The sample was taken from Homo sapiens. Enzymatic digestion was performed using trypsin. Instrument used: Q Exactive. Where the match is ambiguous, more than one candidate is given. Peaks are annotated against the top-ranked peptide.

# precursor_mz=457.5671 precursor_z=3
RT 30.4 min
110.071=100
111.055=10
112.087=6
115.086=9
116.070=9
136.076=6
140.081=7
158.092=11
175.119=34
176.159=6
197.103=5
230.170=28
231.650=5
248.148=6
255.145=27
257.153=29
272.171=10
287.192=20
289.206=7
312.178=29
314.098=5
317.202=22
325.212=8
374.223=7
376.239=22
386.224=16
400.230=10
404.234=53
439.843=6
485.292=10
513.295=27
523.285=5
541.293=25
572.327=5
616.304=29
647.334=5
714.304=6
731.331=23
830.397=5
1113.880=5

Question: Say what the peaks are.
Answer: y1+ +R at 175.119; y2+ +P at 272.171; y3+ +Q at 400.230; y5+ +SE at 616.304; y6+ +D at 731.331; y7+ +V at 830.397; b1+ +[+229.1629]-S at 317.202; b2+ +S at 404.234; b3+ +H at 541.293; y1-NH3+ at 158.092; y2-NH3+ at 255.145; y6-NH3+ at 714.304; b2-H2O+ at 386.224; b3-H2O+ at 523.285; a1+ at 289.206; a2+ at 376.239; a3+ at 513.295; Imm-H at 110.071; Imm-R-NH3 at 112.087; intact tag at 230.170

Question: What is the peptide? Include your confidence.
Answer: [+229.1629]-SSHVDSEQPR
Confidence: 99%

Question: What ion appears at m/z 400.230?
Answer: m/z: 400.230 | Ion: y3+ | Description: the last 3 residues (QPR), charge 1+